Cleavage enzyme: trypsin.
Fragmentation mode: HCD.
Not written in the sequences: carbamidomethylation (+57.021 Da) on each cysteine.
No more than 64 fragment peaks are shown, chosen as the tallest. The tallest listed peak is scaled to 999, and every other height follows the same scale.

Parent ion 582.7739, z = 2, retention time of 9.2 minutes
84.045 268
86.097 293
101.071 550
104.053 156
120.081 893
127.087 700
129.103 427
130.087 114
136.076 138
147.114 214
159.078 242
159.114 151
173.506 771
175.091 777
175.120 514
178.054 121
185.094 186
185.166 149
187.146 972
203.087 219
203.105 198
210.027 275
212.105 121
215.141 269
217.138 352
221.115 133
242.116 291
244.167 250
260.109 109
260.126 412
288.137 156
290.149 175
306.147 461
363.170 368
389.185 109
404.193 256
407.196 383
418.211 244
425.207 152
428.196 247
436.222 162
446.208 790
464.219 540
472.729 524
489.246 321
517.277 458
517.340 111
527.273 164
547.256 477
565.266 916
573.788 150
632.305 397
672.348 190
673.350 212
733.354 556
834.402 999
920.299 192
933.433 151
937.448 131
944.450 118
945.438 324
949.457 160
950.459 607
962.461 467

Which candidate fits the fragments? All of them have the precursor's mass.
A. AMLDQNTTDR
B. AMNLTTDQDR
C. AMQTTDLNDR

It's C: AMQTTDLNDR. Match counts for b and y ions: 5 for A, 7 for B and 10 for C.

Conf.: 99%
Peak annotations:
y1 175.120
y2 290.149
y3 404.193
y4 517.277
y5 632.305
y6 733.354
y7 834.402
y8 962.461
y9 2+ 547.256
b2 203.087
y8-H2O 944.450
y8-NH3 945.438
y8-H2O 2+ 472.729
a2 175.091
imm(Q-NH3) 84.045
imm(L/I) 86.097
imm(Q) 101.071
imm(M) 104.053